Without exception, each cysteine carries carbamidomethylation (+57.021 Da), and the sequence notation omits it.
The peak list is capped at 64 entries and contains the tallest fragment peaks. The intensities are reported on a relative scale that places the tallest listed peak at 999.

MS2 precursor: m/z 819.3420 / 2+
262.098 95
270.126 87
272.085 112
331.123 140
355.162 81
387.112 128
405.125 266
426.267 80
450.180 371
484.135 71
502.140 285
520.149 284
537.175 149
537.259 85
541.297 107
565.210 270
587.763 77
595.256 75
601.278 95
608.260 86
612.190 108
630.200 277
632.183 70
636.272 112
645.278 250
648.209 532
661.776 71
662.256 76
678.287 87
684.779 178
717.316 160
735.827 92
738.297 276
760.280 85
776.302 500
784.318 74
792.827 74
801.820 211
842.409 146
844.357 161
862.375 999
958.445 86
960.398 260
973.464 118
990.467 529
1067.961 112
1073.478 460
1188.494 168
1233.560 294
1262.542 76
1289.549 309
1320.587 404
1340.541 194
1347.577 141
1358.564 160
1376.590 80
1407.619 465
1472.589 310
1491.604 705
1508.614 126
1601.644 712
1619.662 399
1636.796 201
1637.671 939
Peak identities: 331.12 y3-H2O | 387.11 b4-H2O | 405.13 b4 | 426.27 internal-KPSL | 450.18 y4 | 502.14 b5-H2O | 520.15 b5 | 565.21 y5 | 601.28 internal-PSLDTS | 630.20 b6-H2O | 636.27 b12-H2O^2 | 645.28 b12^2 | 648.21 b6 | 678.29 y6 | 776.30 b7 | 844.36 y8-H2O | 862.38 y8 | 960.40 b9 | 973.46 y9-NH3 | 990.47 y9 | 1073.48 b10 | 1188.49 b11 | 1233.56 y11 | 1289.55 b12 | 1320.59 y12 | 1358.56 b13-H2O | 1376.59 b13 | 1407.62 y13 | 1491.60 b14 | 1637.67 precursor
Peptide matches: {"DDSSDQKPSLDTSDQ": "confident"}
Elemental formula: C63H100N18O33; Calculated mass: 1636.6700 Da; Share of listed intensity explained: 66%; Backbone bonds with an ion: 12 of 14; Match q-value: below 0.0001; Protein match: Saxitoxin and tetrodotoxin-binding protein 1-like (LOC113058128, A0A6P6LAN6); Measured neutral mass: 1636.669 Da

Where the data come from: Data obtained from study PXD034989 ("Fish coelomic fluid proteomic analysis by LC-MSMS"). Peptides were produced with trypsin as the protease. MS used: timsTOF Pro.